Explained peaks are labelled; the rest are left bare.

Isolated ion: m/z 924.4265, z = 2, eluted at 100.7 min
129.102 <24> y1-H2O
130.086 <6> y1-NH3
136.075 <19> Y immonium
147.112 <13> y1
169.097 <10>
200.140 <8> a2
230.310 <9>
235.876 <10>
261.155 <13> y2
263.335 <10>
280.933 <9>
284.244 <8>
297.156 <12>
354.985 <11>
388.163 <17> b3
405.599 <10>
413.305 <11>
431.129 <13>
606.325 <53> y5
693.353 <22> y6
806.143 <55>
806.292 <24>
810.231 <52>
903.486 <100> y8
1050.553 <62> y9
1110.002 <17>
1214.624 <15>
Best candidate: INC[Carbamidomethyl]C[Carbamidomethyl]SYFPLSPTFNK, confident, 99%
Elemental formula: C83H122N20O24S2
Calculated monoisotopic mass: 1846.8382 Da
Cleavages seen: 7 of 14
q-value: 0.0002
Organism: Mytilus edulis
Precursor neutral mass: 1846.838 Da
Residues the ladder does not order: I1-C3, C4-Y6, P8-L9, P11-F13

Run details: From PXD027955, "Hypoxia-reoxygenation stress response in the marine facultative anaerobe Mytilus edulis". In terms of species, the sample is from Mytilus edulis. Proteolysis: trypsin. Mass spectrometer used: Q Exactive.